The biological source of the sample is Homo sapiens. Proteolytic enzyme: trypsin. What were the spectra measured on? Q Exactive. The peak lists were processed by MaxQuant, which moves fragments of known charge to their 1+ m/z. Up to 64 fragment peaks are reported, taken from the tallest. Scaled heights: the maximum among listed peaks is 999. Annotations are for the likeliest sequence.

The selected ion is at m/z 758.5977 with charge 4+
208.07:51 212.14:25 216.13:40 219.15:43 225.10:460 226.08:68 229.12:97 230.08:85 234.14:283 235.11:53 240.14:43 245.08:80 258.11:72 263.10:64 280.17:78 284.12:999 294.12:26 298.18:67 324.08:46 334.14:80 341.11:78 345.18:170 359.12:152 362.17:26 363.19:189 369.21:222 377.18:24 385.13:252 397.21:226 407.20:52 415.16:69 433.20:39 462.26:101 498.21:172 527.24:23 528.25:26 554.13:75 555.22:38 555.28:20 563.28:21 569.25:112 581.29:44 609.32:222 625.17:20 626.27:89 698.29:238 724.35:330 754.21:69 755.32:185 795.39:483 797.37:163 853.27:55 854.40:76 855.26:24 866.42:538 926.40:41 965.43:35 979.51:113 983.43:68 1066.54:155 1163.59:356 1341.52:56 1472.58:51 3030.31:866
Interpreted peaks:
| m/z | ion |
|---|---|
| 234.14 | y2 |
| 363.19 | y3 |
| 462.26 | y4 |
| 609.32 | y5 |
| 724.35 | y6 |
| 795.39 | y7 |
| 866.42 | y8 |
| 979.51 | y9 |
| 1066.54 | y10 |
| 1163.59 | y11 |
| 225.10 | b2 |
| 385.13 | b3 |
| 498.21 | b4 |
| 569.25 | b5 |
| 698.29 | b6 |
| 797.37 | b7 |
| 926.40 | b8 |
| 1472.58 | b12 |
| 216.13 | y2-H2O |
| 345.18 | y3-H2O |
| 229.12 | int(EV) |
| 230.08 | int(ND) |
| 235.11 | int(DF-CO) |
| 258.11 | int(AAD) |
| 263.10 | int(DF) |
| 280.17 | int(LPS-H2O) |
| 284.12 | int(PAD) |
| 298.18 | int(LPS) |
| 334.14 | int(ADF) |
| 341.11 | int(END-H2O) |
| 359.12 | int(END) |
| 362.17 | int(DFV) |
| 369.21 | int(PSLA) |
| 397.21 | int(PADL) |
| 415.16 | int(E[Carbamidomethyl]MP) |
| 433.20 | int(ADFV) |
| 581.29 | int(PADLPS) |
Matches:
1) SHC[Carbamidomethyl]IAEVENDE[Carbamidomethyl]MPADLPSLAADFVESK, 0.25
2) SHC[Carbamidomethyl]IAEVEND[Carbamidomethyl]EMPADLPSLAADFVESK, 0.25
3) SHC[Carbamidomethyl]IAEVE[Carbamidomethyl]NDEMPADLPSLAADFVESK, 0.20
The site of the modification is ambiguous.